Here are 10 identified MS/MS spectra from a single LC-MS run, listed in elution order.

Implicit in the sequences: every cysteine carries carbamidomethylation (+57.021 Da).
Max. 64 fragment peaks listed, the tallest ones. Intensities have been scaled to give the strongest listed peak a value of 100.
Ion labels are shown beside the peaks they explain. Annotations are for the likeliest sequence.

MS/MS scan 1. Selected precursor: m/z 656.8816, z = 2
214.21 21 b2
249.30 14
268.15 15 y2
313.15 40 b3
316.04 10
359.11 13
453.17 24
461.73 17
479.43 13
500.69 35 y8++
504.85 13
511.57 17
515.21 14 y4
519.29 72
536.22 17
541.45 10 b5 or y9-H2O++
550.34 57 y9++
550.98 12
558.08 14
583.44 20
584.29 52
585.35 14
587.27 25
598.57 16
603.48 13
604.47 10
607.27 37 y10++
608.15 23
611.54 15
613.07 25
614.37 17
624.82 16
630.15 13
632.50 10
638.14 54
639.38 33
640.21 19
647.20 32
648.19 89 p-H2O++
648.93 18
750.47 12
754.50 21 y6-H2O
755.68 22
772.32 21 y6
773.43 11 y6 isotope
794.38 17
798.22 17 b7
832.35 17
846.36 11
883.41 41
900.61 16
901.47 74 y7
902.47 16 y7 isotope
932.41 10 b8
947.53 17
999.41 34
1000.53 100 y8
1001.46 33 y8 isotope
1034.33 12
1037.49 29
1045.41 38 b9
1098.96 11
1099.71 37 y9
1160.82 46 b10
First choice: VNVVEQEK(+6)IDK(+6) (confident)
Precursor mass error: +3.8 ppm
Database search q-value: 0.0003
Observed mass: 1311.749 Da

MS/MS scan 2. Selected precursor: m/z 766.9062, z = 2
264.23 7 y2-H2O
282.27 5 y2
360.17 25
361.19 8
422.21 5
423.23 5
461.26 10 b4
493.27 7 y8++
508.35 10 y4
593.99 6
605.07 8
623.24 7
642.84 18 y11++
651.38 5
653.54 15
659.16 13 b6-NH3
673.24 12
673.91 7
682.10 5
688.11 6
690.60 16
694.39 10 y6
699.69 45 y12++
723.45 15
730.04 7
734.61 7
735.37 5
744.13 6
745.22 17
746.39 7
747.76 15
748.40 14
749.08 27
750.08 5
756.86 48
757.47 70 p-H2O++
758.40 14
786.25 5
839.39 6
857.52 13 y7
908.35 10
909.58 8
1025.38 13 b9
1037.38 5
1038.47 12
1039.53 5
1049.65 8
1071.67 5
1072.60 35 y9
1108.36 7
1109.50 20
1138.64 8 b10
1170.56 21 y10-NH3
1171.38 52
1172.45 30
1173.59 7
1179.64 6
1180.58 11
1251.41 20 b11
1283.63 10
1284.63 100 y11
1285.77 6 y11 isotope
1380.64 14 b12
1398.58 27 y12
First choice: K(+6)NPDSQYGELIEK(+6) (confident)
Precursor mass error: +3.7 ppm
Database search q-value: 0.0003
Protein: UMP-CMP kinase (Cmpk1, Q9DBP5)
Protein positions: 43-55
Observed mass: 1531.798 Da

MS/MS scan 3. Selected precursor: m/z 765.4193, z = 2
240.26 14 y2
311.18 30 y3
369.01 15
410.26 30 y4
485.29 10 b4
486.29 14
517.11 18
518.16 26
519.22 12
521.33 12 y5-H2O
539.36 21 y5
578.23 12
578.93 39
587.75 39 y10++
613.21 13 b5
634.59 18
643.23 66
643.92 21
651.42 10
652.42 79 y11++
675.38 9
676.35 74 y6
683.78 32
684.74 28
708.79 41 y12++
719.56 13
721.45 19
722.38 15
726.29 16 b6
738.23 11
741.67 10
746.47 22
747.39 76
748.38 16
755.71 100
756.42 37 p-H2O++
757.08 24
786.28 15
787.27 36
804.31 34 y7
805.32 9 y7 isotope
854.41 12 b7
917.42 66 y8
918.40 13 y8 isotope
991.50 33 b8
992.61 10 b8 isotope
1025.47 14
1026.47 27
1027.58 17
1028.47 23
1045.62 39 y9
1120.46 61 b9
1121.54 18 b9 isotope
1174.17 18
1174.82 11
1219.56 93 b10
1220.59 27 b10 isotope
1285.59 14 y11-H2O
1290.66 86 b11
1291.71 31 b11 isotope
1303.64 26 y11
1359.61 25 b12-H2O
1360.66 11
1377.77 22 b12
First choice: LLEEQLQHEVASK(+6) (confident)
Precursor mass error: +3.1 ppm
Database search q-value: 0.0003
Protein: Kinectin (Ktn1, Q61595)
Protein positions: 687-699
Observed mass: 1528.824 Da

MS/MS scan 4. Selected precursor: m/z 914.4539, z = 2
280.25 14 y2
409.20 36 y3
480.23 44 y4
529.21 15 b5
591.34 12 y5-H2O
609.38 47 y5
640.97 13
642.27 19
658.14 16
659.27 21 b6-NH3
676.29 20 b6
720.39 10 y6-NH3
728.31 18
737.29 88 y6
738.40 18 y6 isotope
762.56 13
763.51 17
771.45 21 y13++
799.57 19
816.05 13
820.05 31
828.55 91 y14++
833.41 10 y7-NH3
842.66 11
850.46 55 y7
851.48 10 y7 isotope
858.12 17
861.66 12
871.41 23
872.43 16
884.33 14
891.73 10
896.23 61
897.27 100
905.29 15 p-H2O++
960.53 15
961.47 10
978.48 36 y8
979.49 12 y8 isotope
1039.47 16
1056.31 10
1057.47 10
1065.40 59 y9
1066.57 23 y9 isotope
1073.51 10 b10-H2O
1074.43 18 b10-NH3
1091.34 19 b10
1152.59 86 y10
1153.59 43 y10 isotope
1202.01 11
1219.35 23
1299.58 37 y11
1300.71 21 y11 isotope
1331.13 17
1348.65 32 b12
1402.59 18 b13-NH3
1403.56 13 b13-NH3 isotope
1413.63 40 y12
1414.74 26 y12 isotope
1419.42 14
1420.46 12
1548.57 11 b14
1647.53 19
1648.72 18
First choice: TANQNFSSQLQEAEVR(+6) (confident)
Precursor mass error: +4.3 ppm
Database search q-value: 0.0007
Protein: Myotonin-protein kinase (Dmpk, P54265)
Protein positions: 496-511
Observed mass: 1826.893 Da

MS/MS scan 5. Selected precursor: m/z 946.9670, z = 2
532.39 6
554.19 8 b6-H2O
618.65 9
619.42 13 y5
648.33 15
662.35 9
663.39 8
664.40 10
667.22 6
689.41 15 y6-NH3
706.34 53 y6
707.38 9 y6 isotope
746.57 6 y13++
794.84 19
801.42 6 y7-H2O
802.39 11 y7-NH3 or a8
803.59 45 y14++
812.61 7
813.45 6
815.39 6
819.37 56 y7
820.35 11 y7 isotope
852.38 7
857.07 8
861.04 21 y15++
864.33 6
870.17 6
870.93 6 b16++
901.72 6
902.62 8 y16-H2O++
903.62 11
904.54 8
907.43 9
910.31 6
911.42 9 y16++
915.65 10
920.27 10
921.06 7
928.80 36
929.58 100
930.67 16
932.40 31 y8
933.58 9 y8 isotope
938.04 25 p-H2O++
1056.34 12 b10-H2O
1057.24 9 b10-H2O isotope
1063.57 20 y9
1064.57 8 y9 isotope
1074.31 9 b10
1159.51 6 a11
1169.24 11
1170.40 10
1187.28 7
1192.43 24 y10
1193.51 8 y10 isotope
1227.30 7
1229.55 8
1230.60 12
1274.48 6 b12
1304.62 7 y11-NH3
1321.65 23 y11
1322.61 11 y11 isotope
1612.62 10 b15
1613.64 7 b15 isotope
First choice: ATDNGLEEMILSSNHQK(+6) (confident)
Precursor mass error: +8.1 ppm
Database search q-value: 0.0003
Protein: Zinc finger CCCH-type antiviral protein 1 (Zc3hav1, Q3UPF5)
Protein positions: 414-430
Observed mass: 1891.919 Da

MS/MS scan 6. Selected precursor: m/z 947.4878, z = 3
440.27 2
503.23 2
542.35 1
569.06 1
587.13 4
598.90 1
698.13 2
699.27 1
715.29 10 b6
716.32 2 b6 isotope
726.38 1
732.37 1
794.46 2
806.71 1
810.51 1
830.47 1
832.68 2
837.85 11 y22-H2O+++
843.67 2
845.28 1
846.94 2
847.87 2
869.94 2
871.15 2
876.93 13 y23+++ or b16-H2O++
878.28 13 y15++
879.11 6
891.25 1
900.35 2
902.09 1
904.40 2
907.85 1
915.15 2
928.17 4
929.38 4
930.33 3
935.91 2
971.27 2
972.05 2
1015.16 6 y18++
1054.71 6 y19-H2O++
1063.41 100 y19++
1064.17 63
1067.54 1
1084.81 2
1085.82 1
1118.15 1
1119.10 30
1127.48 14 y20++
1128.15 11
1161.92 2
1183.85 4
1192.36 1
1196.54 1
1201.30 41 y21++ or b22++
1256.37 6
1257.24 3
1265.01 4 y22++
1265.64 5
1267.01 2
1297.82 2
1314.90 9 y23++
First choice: VIVQFQPSSVPDEWGTTQDGQTR(+6)PR(+6) (fairly confident)
Precursor mass error: +4.4 ppm
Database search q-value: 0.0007
Protein: SEC23-interacting protein (Sec23ip, Q6NZC7)
Protein positions: 394-418
Observed mass: 2839.442 Da

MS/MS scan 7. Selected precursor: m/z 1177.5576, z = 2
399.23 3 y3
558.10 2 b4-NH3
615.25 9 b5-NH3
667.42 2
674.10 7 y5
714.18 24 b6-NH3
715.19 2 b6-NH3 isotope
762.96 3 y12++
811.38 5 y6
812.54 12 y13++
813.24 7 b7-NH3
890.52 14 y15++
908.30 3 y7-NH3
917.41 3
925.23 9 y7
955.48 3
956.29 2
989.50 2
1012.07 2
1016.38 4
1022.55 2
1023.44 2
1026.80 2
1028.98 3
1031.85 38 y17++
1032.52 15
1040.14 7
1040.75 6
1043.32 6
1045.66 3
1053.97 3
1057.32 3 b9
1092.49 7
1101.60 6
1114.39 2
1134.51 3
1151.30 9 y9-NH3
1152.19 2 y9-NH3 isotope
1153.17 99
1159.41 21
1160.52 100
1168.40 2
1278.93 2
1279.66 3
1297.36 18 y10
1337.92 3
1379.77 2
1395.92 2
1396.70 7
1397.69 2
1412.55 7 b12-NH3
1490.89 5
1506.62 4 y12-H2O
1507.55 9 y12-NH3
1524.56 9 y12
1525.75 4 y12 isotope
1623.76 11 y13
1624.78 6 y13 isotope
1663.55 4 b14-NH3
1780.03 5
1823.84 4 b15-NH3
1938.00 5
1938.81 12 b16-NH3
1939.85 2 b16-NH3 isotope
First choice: QYPWGVVQVENENHCDFVK(+6) (confident)
Precursor mass error: +4.8 ppm
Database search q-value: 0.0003
Observed mass: 2353.101 Da

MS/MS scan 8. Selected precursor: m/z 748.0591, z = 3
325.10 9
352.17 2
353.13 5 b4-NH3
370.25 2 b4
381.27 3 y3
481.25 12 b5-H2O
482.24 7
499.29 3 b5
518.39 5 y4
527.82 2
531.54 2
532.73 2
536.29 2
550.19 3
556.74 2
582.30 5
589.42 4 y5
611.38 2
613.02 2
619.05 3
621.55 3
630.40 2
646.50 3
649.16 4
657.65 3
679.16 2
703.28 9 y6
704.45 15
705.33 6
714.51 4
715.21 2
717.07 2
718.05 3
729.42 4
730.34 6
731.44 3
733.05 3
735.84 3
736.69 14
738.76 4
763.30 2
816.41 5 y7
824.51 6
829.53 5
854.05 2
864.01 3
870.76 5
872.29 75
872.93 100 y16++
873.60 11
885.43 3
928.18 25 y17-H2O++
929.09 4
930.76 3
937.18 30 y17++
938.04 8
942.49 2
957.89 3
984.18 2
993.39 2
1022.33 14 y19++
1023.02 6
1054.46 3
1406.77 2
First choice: QAGIEPGPDTYLALLNAHAER(+6) (confident)
Precursor mass error: +3.1 ppm
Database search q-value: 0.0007
Protein: Leucine-rich PPR motif-containing protein, mitochondrial (Lrpprc, Q6PB66)
Protein positions: 259-279
Observed mass: 2241.155 Da

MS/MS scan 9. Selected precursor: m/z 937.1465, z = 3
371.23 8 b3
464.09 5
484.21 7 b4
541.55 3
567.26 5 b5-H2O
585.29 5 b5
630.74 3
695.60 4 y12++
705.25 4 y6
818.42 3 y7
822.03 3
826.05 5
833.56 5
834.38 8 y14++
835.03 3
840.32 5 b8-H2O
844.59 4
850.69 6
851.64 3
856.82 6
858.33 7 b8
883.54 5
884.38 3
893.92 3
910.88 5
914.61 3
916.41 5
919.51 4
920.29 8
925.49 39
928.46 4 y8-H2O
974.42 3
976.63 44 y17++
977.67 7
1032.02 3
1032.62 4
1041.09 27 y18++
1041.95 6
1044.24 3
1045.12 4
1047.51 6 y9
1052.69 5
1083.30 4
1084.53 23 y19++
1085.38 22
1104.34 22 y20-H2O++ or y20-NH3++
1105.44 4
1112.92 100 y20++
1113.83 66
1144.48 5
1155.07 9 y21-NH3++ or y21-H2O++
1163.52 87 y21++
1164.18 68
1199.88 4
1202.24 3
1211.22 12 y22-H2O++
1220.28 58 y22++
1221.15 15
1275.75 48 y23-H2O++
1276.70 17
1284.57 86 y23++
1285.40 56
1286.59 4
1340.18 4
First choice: LQELTGSEGQVFMENVTQLLQSSHK(+6) (confident)
Precursor mass error: +4.2 ppm
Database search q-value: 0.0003
Protein: Anamorsin (Ciapin1, Q8WTY4)
Protein positions: 32-56
Observed mass: 2808.418 Da

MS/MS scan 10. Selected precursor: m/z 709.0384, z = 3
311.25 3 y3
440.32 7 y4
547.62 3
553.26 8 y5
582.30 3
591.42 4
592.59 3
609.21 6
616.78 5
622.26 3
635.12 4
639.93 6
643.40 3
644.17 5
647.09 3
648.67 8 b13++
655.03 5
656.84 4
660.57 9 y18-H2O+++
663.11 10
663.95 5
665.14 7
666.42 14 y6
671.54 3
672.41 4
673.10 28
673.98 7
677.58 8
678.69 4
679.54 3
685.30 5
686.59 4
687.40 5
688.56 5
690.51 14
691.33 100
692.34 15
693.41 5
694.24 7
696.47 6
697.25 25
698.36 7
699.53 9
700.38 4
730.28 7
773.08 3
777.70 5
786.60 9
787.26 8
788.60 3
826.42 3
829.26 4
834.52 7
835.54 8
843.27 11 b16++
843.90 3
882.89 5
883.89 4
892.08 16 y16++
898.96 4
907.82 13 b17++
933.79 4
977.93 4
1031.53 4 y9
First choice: AGTLIMALHDASDYLLESAK(+6) (confident)
Precursor mass error: +3.1 ppm
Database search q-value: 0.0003
Protein: Ceramide synthase 2 (Cers2, Q924Z4)
Protein positions: 231-250
Observed mass: 2124.093 Da

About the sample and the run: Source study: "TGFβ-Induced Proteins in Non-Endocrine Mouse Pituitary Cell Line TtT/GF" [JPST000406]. Sample source (organism): Mus musculus. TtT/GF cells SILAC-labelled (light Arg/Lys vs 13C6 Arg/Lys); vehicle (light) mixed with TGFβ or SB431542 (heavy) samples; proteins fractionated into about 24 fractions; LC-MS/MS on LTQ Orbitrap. Sample conditions: strain: TtT/GF; material: cultured cells; silac mix: vehicle (light) and SB431542 TGFβ receptor I inhibitor (heavy); fraction: fraction 5. Proteins were proteolysed with trypsin. Data were collected on LTQ Orbitrap. Fragment masses are of low resolution, good to about 0.5 m/z.